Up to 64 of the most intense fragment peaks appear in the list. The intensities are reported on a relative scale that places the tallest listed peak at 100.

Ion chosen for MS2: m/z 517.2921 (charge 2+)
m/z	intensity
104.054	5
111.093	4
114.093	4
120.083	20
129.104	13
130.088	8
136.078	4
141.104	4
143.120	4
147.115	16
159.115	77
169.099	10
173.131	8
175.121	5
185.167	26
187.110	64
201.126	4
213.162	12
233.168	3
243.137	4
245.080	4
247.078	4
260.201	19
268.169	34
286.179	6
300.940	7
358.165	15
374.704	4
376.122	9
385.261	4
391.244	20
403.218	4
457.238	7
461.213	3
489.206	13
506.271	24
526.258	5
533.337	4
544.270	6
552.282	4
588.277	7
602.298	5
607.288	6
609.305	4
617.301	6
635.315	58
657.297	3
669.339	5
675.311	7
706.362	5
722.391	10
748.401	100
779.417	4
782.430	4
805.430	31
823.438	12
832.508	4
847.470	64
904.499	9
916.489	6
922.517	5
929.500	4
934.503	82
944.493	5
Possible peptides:
#1 VSVIEDMLK [very high, 99%]
Mods: none
Precursor mass error: +16.5 ppm
Backbone bonds with an ion: 8 of 8
Observed mass: 1032.570 Da
Residues the ladder does not order: none
Annotated peaks: Imm-M at 104.054 | y(1)-H2O at 129.104 | y(1)-NH3 at 130.088 | y(1) at 147.115 | a(2) at 159.115 | b(2)-H2O at 169.099 | internal VI-CO at 185.167 | b(2) at 187.110 | internal VI at 213.162 | internal IE at 243.137 | internal ED at 245.080 | internal DM at 247.078 | y(2) at 260.201 | b(3)-H2O at 268.169 | b(3) at 286.179 | internal IED at 358.165 | y(6)++ at 374.704 | internal EDM at 376.122 | y(3) at 391.244 | internal VIED at 457.238 | internal IEDM at 489.206 | y(4) at 506.271 | y(5)-H2O at 617.301 | y(5) at 635.315 | y(6) at 748.401 | y(7) at 847.470 | y(8)-H2O at 916.489 | y(8) at 934.503

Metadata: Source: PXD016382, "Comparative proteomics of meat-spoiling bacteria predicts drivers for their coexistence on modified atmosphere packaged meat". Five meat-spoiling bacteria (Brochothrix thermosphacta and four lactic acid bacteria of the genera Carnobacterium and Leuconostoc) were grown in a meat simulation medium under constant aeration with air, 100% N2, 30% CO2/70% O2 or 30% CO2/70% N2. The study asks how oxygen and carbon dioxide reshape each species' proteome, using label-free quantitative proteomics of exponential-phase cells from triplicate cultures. Conditions of this sample: material: bacterial cells; medium: meat simulation medium; time: exponential growth phase. Proteolytic enzyme: trypsin. These are HCD spectra acquired on Q Exactive HF-X.